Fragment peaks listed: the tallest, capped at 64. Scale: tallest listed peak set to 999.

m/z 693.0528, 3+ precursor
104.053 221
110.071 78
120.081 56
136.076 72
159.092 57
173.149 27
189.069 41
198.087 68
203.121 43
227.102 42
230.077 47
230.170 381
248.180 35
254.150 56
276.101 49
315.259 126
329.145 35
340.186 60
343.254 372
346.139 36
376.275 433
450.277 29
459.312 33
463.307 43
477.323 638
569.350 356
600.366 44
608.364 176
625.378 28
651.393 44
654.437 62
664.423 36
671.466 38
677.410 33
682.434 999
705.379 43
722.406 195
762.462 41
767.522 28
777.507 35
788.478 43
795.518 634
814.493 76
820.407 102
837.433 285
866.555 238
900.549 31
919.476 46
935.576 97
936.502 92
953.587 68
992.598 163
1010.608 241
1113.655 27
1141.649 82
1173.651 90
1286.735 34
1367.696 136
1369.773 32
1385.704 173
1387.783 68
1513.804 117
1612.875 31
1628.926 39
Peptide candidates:
1. [TMT6plex]-IPELLASGMVDNMTK[TMT6plex] (prob. 99%)
Mods: a TMT 6/10/11-plex tag on the N-terminus and a TMT 6/10/11-plex tag on K15; Elemental formula: C85[13C]8H159N19[15N]2O27S2; Explained intensity: 79%; Cleavages seen: 13 of 14; Protein match: Leukocyte elastase inhibitor (SERPINB1, P30740); Location: 144-158; Protein's organism: Homo sapiens; Observed mass: 2076.137 Da
Assignments:
ion	m/z
y1	376.275
y2	477.323
y3	608.364
y4	722.406
y5	837.433
y6	936.502
b1	343.254
b3	569.350
b4	682.434
b5	795.518
b6	866.555
b7	953.587
b8	1010.608
b9	1141.649
y2-H2O	459.312
y4-NH3	705.379
y5-NH3	820.407
y6-NH3	919.476
b4-H2O	664.423
b5-H2O	777.507
b7-H2O	935.576
b8-H2O	992.598
a1	315.259
a4	654.437
a5	767.522
a9	1113.655
internal-GM	189.069
internal-PE	227.102
internal-DN	230.077
internal-SGM	276.101
internal-VDN	329.145
internal-PEL	340.186
M immonium	104.053
cleaved tag	230.170

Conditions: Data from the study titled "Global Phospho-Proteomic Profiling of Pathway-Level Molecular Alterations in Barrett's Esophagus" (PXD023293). Derived from Homo sapiens. Experimental condition: material: esophageal biopsy; multiplexed: Barrett's esophagus, paired adjacent normal and non-Barrett's control biopsies. Proteolysis: trypsin. Source instrument: Q Exactive HF-X. Where isotope peaks gave a fragment's charge, it was converted to its singly charged m/z.